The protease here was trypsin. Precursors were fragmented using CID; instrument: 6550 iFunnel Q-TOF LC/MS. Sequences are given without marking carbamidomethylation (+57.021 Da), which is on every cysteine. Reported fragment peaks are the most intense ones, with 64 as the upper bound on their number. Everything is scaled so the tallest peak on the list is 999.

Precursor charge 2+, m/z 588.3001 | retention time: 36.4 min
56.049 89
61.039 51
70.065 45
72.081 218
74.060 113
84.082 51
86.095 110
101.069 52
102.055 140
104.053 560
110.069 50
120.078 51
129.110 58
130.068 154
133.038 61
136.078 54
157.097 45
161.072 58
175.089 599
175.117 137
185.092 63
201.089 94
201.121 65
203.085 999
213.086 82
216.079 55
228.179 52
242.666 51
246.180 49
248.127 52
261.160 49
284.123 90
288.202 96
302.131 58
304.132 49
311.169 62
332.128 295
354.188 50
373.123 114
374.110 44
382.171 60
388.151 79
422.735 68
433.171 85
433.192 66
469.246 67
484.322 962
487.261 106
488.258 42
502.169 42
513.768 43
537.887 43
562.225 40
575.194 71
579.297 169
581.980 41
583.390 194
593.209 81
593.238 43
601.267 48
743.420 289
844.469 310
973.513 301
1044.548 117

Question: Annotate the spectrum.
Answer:
- 175.12: y1 +R
- 288.20: y2 +L
- 484.32: y4 +PV
- 583.39: y5 +V
- 743.42: y6 +C
- 844.47: y7 +T
- 422.74: y7^2
- 973.51: y8 +E
- 487.26: y8^2
- 1044.55: y9 +A
- 203.09: b2 +MA
- 332.13: b3 +E
- 433.17: b4 +T
- 593.21: b5 +C
- 513.77: y9-H2O^2
- 575.19: b5-H2O
- 175.09: a2
- 304.13: a3
- 579.30: prec-H2O^2
- 201.09: int(AE)
- 284.12: int(AET-H2O)
- 302.13: int(AET)
- 70.07: imm P
- 72.08: imm V
- 74.06: imm T
- 86.10: imm L/I
- 102.06: imm E
- 104.05: imm M

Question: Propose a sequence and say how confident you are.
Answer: MAETCVPVLR
Estimated confidence: secure, 99%

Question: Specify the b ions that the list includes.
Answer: b2, b3, b4 and b5.

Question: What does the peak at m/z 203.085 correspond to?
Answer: You are looking at b2 at m/z 203.085, which corresponds to the first 2 residues (MA), charge 1+.

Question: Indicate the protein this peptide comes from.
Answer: Uromodulin (UMOD, P07911), residues 213 to 222.